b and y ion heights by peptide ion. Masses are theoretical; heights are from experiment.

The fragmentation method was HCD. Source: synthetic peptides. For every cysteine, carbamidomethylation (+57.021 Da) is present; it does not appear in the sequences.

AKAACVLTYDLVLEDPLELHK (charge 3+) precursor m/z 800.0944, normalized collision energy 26
147.113   16 (y1) / 200.139   22 (b2) / 271.176   6 (b3) / 284.172   22 (y2) /
342.214   4 (b4) / 368.721   46 (y6^2+) / 397.256   17 (y3) / 426.235   10 (y7^2+) /
489.758   2 (b9^2+) / 490.756   7 (y8^2+) / 502.244   10 (b5) / 526.298   5 (y4) /
547.271   23 (b10^2+) / 547.298   26 (y9^2+) / 596.832   14 (y10^2+) / 601.313   15 (b6) /
603.813   36 (b11^2+) / 653.347   23 (b12^2+) / 709.889   5 (b13^2+) / 710.888   4 (y12^2+) /
714.397   15 (b7) / 736.435   91 (y6) / 774.411   7 (b14^2+) / 792.419   3 (y13^2+) /
815.444   12 (b8) / 831.924   8 (b15^2+) / 851.462   62 (y7) / 880.450   4 (b16^2+) /
899.485   6 (y15^2+) / 949.019   2 (y16^2+) / 978.508   8 (b9) / 980.505   89 (y8) /
1001.514   3 (b18^2+) / 1029.035   4 (y17^2+) / 1064.553   8 (y18^2+) / 1093.589   100 (y9) /
1100.072   15 (y19^2+) / 1126.585   9 (b20^2+) / 1192.657   20 (y10) / 1206.619   58 (b11) /
1305.687   39 (b12) / 1418.771   3 (b13) / 1420.768   5 (y12) / 1662.841   7 (b15)

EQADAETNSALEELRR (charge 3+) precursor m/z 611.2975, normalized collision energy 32
175.119   8 (y1) / 222.656   1 (y3^2+) / 258.108   11 (b2) / 287.177   1 (y4^2+) /
329.146   1 (b3) / 331.220   1 (y2) / 351.698   1 (y5^2+) / 408.240   1 (y6^2+) /
443.759   2 (y7^2+) / 444.304   2 (y3) / 487.275   4 (y8^2+) / 544.296   10 (y9^2+) /
573.347   2 (y4) / 594.820   54 (y10^2+) / 659.341   50 (y11^2+) / 694.860   85 (y12^2+) /
702.389   1 (y5) / 752.374   71 (y13^2+) / 787.892   100 (y14^2+) / 815.473   1 (y6) /
851.921   1 (y15^2+) / 886.510   1 (y7) / 1087.585   1 (y9)

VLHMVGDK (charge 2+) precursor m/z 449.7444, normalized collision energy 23
147.113   9 (y1) / 213.160   14 (b2) / 262.140   2 (y2) / 319.161   4 (y3) /
343.668   100 (y6^2+) / 350.219   14 (b3) / 400.210   28 (y7^2+) / 418.230   6 (y4) /
481.259   4 (b4) / 549.270   19 (y5) / 580.328   3 (b5) / 637.349   2 (b6) /
686.329   49 (y6) / 752.376   8 (b7) / 799.413   6 (y7)

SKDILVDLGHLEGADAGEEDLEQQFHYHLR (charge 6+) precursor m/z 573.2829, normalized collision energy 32
175.119   39 (y1) / 216.134   22 (b2) / 279.168   4 (b5^2+) / 288.203   28 (y2) /
331.161   46 (b3) / 363.196   19 (y5^2+) / 386.216   9 (b7^2+) / 425.262   45 (y3) /
436.730   11 (y6^2+) / 444.245   92 (b4) / 457.570   5 (y10^3+) / 500.759   6 (y7^2+) /
539.798   4 (b10^2+) / 557.329   100 (b5) / 564.789   40 (y8^2+) / 588.325   66 (y4) /
629.310   85 (y9^2+) / 656.398   12 (b6) / 660.862   13 (b12^2+) / 685.852   60 (y10^2+) /
689.372   16 (b13^2+) / 724.891   8 (b14^2+) / 725.384   59 (y5) / 743.365   90 (y11^2+) /
771.425   13 (b7) / 782.404   58 (b15^2+) / 807.887   73 (y12^2+) / 817.923   9 (b16^2+) /
846.434   12 (b17^2+) / 872.453   53 (y6) / 900.919   40 (y14^2+) / 910.955   9 (b18^2+) /
936.437   5 (y15^2+) / 1000.511   27 (y7) / 1128.570   12 (y8) / 1257.612   9 (y9)

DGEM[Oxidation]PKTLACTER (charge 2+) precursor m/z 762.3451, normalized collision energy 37
173.056   20 (b2) / 175.119   24 (y1) / 302.098   48 (b3) / 538.282   24 (y9^2+) /
565.240   10 (y4) / 636.277   17 (y5) / 749.361   33 (y6) / 850.409   50 (y7) /
978.504   20 (y8) / 1075.556   100 (y9)

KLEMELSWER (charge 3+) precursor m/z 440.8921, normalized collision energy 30
175.119   32 (y1) / 242.186   4 (b2) / 245.624   3 (y3^2+) / 289.140   6 (y4^2+) /
304.162   28 (y2) / 371.229   12 (b3) / 490.241   58 (y3) / 502.269   21 (b4) /
577.273   100 (y4) / 631.312   45 (b5) / 690.357   19 (y5) / 744.396   11 (b6) /
819.400   2 (y6)

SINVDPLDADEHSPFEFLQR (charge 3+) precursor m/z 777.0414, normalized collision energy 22
175.119   1 (y1) / 201.123   26 (b2) / 315.166   28 (b3) / 414.235   15 (b4) /
529.262   13 (b5) / 563.330   1 (y4) / 645.317   1 (y10^2+) / 738.349   4 (y12^2+) /
795.863   4 (y13^2+) / 852.405   3 (y14^2+) / 900.931   84 (y15^2+) / 936.494   3 (y7) /
958.445   100 (y16^2+) / 1007.979   34 (y17^2+) / 1013.973   1 (b18^2+) / 1023.526   2 (y8) /
1065.000   90 (y18^2+)

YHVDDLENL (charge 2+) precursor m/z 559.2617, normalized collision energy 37
132.102   23 (y1) / 246.145   13 (y2) / 301.130   100 (b2) / 400.198   33 (b3) /
515.225   7 (b4) / 630.252   70 (b5) / 743.336   38 (b6) / 872.378   7 (b7)

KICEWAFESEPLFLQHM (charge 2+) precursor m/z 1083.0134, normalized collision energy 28
287.117   100 (y2) / 402.217   8 (b3) / 415.176   21 (y3) / 528.260   23 (y4) /
531.260   18 (b4) / 675.328   30 (y5) / 717.339   26 (b5) / 788.376   36 (b6) /
885.465   69 (y7) / 935.444   22 (b7) / 1008.488   40 (b16^2+) / 1014.508   12 (y8) /
1064.487   45 (b8) / 1101.540   25 (y9) / 1230.582   21 (y10) / 1280.562   33 (b10) /
1377.614   23 (b11) / 1377.651   23 (y11) / 1448.688   18 (y12) / 1634.767   6 (y13)

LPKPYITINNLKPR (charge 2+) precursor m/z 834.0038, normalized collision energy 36
175.119   7 (y1) / 211.144   11 (b2) / 272.172   13 (y2) / 339.239   11 (b3) /
664.888   6 (y11^2+) / 741.437   13 (y6) / 854.521   8 (y7) / 955.568   28 (y8) /
1068.652   16 (y9) / 1231.716   16 (y10) / 1328.769   100 (y11) / 1456.863   16 (y12)

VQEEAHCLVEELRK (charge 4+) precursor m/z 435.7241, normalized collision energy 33
147.113   23 (y1) / 208.653   5 (y3^2+) / 228.134   14 (b2) / 273.174   2 (y4^2+) /
303.214   8 (y2) / 337.695   8 (y5^2+) / 387.229   5 (y6^2+) / 416.298   31 (y3) /
427.677   4 (b7^2+) / 443.771   2 (y7^2+) / 484.219   2 (b8^2+) / 523.787   8 (y8^2+) /
545.341   39 (y4) / 592.316   12 (y9^2+) / 627.835   7 (y10^2+) / 674.383   100 (y5) /
692.356   5 (y11^2+) / 756.877   3 (y12^2+) / 773.452   37 (y6) / 886.536   11 (y7) /
1046.566   11 (y8)

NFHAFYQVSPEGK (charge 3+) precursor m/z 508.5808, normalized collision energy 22
204.134   9 (y2) / 215.618   4 (y4^2+) / 259.134   14 (y5^2+) / 308.669   5 (y6^2+) /
309.145   1 (b5^2+) / 333.177   2 (y3) / 372.698   5 (y7^2+) / 390.677   10 (b6^2+) /
430.230   52 (y4) / 454.230   4 (y8^2+) / 454.706   46 (b7^2+) / 470.215   7 (b4) /
504.240   16 (b8^2+) / 517.262   100 (y5) / 547.756   9 (b9^2+) / 616.330   88 (y6) /
617.283   27 (b5) / 631.812   2 (y11^2+) / 705.346   2 (y12^2+) / 744.389   12 (y7) /
780.346   29 (b6) / 907.452   1 (y8) / 908.405   44 (b7) / 1007.473   6 (b8) /
1094.505   1 (b9)

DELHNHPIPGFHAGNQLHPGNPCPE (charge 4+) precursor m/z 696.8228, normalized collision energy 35
148.060   9 (y1) / 245.077   6 (b2) / 245.113   100 (y2) / 358.161   1 (b3) /
373.664   2 (b6^2+) / 405.144   1 (y3) / 422.191   1 (b7^2+) / 465.558   1 (b12^3+) /
478.733   4 (b8^2+) / 495.220   5 (b4) / 502.197   1 (y4) / 508.244   1 (b14^3+) /
555.770   1 (b10^2+) / 588.945   1 (b16^3+) / 609.263   6 (b5) / 629.304   3 (b11^2+) /
672.326   2 (b18^3+) / 723.684   2 (b20^3+) / 733.352   3 (b13^2+) / 746.322   10 (b6) /
761.698   10 (b21^3+) / 761.863   1 (b14^2+) / 794.049   2 (b22^3+) / 818.884   1 (b15^2+) /
847.393   1 (b23^3+) / 847.405   1 (y23^3+) / 882.914   3 (b16^2+) / 939.456   4 (b17^2+) /
956.458   7 (b8) / 1007.985   4 (b18^2+) / 1142.044   1 (b21^2+) / 1257.601   1 (b11)

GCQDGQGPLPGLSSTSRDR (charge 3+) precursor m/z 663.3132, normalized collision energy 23
175.119   3 (y1) / 218.059   23 (b2) / 346.118   7 (b3) / 404.699   3 (y7^2+) /
461.145   9 (b4) / 518.166   3 (b5) / 538.278   31 (y10^2+) / 643.347   30 (y12^2+) /
671.857   100 (y13^2+) / 735.887   17 (y14^2+) / 764.397   41 (y15^2+) / 821.911   75 (y16^2+) /
885.940   56 (y17^2+) / 913.383   3 (b9)